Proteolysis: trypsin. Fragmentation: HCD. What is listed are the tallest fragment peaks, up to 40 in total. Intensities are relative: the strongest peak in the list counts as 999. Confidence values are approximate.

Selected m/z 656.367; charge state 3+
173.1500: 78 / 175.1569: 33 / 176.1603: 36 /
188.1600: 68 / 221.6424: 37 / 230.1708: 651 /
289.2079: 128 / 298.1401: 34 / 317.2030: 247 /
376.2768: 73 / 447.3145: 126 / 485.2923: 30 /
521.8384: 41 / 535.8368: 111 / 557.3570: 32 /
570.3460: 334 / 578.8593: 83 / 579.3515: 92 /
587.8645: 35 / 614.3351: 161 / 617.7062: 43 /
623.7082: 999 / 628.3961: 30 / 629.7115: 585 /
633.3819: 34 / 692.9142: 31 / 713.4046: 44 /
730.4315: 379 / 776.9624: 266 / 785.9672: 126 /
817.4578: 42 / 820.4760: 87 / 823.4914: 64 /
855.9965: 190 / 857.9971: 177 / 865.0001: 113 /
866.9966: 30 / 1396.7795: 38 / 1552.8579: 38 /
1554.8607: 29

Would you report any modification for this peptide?
Affirmative: a TMT 6/10/11-plex tag on the N-terminus, a TMT 6/10/11-plex tag on K6, phosphorylation on S7 and a TMT 6/10/11-plex tag on K12.

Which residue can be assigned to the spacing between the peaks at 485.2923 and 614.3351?
The spacing of 129.0428 matches glutamate (E), whose residue mass is 129.0426.

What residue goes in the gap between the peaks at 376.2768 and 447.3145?
The residue matching the gap of 71.0377 is alanine (A), residue mass 71.0371.

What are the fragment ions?
- y1, 376.2768
- y2, 447.3145
- y4, 633.3819
- y5, 730.4315
- b1, 317.2030
- b3, 485.2923
- b4, 614.3351
- b5, 713.4046
- b6++, 535.8368
- y7-H3PO4++, 578.8593
- y8-H3PO4++, 628.3961
- y9-H3PO4++, 692.9142
- y11-H3PO4++, 776.9624
- b7-H3PO4++, 570.3460
- a1, 289.2079
- precursor-H3PO4+++, 623.7082
- int(PAE), 298.1401
- intact tag, 230.1708

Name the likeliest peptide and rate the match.
#1 (tmt)-SPAEVK(tmt)S(ph)PGEAK(tmt) (0.99)

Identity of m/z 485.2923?
m/z 485.2923 = b3; the first 3 residues (SPA), charge 1+.